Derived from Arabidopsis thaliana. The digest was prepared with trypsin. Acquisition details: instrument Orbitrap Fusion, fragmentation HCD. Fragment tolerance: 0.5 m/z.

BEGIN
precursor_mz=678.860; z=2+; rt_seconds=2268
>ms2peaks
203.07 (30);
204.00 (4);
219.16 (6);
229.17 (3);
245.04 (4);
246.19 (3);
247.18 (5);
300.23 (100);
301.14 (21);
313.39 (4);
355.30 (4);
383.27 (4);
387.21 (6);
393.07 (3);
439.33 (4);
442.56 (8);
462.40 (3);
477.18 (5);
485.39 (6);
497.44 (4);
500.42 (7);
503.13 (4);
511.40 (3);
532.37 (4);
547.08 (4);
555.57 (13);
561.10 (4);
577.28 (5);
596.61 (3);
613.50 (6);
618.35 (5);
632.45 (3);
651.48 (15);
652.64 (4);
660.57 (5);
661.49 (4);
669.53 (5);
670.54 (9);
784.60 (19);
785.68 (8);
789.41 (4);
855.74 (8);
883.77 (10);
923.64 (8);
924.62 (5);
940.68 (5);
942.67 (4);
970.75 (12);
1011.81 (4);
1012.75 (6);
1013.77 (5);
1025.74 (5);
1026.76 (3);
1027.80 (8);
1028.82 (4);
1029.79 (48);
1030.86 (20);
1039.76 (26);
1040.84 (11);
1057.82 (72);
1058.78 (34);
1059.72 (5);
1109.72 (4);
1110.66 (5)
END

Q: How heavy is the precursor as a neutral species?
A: 1355.705 Da = 2 × (m/z − 1.00728).

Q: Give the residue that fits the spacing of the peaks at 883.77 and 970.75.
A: The gap equals 86.98 and corresponds to serine (S), which has a residue mass of 87.03.

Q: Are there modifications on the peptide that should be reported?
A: No modification to report.

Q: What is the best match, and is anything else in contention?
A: RITELGNVSSPPS
How sure: confident, 99%
Alternative assignments: none

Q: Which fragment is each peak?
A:
ion	m/z
y2	203.07
y3	300.23
y4	387.21
b4	500.42
b5-17	596.61
b5	613.50
y7-18	669.53
b7	784.60
b7 M+1	785.68
a8	855.74
b8	883.77
a9	942.67
b9	970.75
b10-18	1039.76
b10-18 M+1	1040.84
b10	1057.82
b10 M+1	1058.78